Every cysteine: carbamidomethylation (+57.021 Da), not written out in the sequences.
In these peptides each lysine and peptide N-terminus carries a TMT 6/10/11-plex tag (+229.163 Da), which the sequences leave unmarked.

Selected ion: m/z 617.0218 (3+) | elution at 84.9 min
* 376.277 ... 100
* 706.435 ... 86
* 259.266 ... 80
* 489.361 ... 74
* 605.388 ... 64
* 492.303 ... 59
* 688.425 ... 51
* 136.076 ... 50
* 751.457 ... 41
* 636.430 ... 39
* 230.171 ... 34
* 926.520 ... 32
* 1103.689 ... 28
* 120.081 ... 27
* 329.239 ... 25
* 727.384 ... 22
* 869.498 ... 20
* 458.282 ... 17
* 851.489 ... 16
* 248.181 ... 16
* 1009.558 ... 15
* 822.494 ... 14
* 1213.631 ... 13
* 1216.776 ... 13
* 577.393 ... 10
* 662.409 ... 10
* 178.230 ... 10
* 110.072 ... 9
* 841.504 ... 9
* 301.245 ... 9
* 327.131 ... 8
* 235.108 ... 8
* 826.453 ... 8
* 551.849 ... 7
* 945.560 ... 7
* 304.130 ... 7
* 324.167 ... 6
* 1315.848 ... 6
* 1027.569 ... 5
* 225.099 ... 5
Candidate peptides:
- VYITYGTADFLK 99%
Modifications: only the fixed ones
Precursor mass error: -0.2 ppm
Source protein: Heme-degrading monooxygenase HmoB (hmoB, P38049)
Position in protein: 3-14
Organism: Bacillus subtilis
Stretches of unproven order: none
Peak annotations:
120.081,immonium F
136.076,immonium Y
230.171,cleaved tag
301.245,a1
329.239,b1
376.277,y1
489.361,y2
492.303,b2
577.393,a3
605.388,b3
636.430,y3
688.425,b4-H2O
706.435,b4
751.457,y4
822.494,y5
841.504,a5
851.489,b5-H2O
869.498,b5
926.520,b6
1009.558,b7-H2O
1027.569,b7
1213.631,b9

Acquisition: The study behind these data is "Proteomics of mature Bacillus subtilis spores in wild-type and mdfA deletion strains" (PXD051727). The analysed material came from Bacillus subtilis PY79. Conditions of this sample: strain: PY79; material: mature spores; extract: high pH reversed-phase peptide fraction; fraction: 6. Enzymatic digestion was performed using trypsin. Data were collected on Orbitrap Fusion.